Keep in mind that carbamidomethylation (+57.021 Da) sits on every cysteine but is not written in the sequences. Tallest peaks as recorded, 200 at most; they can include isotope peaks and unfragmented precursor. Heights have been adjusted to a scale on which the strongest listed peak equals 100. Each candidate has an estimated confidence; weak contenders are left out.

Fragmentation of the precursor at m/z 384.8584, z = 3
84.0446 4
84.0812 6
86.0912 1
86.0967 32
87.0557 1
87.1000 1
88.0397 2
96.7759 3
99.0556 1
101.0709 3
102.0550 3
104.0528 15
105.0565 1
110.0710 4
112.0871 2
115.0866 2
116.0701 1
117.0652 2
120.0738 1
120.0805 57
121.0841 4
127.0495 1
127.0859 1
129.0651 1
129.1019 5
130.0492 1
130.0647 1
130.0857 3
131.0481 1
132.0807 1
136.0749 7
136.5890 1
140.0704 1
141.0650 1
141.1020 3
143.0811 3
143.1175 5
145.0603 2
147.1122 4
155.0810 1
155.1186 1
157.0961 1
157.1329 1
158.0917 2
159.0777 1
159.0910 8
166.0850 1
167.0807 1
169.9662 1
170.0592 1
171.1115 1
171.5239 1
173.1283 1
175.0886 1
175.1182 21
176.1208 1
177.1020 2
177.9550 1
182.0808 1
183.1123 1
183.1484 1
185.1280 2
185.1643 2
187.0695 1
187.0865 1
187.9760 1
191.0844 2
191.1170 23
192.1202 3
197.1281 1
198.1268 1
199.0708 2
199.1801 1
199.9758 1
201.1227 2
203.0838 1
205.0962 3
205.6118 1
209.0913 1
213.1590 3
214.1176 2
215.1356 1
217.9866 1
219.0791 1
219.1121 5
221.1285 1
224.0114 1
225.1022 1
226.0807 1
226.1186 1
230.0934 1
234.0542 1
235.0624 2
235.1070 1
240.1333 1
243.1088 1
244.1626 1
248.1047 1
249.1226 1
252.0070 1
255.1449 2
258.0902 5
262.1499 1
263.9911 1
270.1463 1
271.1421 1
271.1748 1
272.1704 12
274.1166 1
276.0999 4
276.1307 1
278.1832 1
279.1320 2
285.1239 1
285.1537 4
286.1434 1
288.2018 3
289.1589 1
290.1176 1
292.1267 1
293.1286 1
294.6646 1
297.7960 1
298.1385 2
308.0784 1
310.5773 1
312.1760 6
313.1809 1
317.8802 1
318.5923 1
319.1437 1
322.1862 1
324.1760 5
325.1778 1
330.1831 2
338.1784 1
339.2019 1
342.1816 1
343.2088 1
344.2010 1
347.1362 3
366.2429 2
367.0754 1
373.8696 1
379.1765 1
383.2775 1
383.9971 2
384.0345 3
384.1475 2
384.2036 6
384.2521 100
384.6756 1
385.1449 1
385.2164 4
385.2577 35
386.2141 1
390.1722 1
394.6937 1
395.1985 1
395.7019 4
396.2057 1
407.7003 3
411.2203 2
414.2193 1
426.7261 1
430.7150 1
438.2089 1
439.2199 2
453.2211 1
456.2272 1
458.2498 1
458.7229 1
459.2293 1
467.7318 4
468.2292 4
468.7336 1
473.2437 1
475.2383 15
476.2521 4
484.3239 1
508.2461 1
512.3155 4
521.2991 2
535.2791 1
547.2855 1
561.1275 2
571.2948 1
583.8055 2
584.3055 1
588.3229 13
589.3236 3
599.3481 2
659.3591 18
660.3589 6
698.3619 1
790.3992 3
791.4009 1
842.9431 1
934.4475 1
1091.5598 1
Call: AFGSMALYHR [99%]
Precursor error: -1.1 ppm
Order not fixed by the main ion series: A1-F2
Fragment assignments: {"86.0967": "immonium L/I", "87.1000": "immonium L/I isotope", "104.0528": "immonium M", "105.0565": "immonium M isotope", "110.0710": "immonium H", "112.0871": "immonium R-NH3", "117.0652": "internal GS-CO", "120.0805": "immonium F", "121.0841": "immonium F isotope", "127.0495": "internal GS-H2O", "136.0749": "immonium Y", "145.0603": "internal GS", "157.1329": "internal AL-CO", "158.0917": "y1-NH3", "175.0886": "internal MA-CO", "175.1182": "y1", "176.1208": "y1 isotope", "177.1020": "internal FG-CO", "185.1280": "internal AL", "191.0844": "internal SM-CO", "191.1170": "a2", "192.1202": "a2 isotope", "203.0838": "internal MA", "205.0962": "internal FG", "219.0791": "internal SM", "219.1121": "b2", "258.0902": "internal GSM-H2O", "274.1166": "internal FGS-H2O", "276.0999": "internal GSM", "276.1307": "b3", "290.1176": "internal SMA", "292.1267": "internal FGS", "294.6646": "y4++", "312.1760": "y2", "313.1809": "y2 isotope", "330.1831": "y5++", "347.1362": "internal GSMA", "395.7019": "y6++", "396.2057": "y6++ isotope", "439.2199": "y7++", "458.7229": "y8-H2O++", "467.7318": "y8++", "468.2292": "y8++ isotope", "468.7336": "y8++ 2nd isotope", "475.2383": "y3", "571.2948": "y4-NH3", "588.3229": "y4", "589.3236": "y4 isotope", "659.3591": "y5", "660.3589": "y5 isotope", "790.3992": "y6", "791.4009": "y6 isotope", "934.4475": "y8"}

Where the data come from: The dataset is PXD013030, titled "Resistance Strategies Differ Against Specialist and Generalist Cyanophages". Enzymatic digestion was performed using trypsin. Note that the data were acquired on Q Exactive with HCD fragmentation.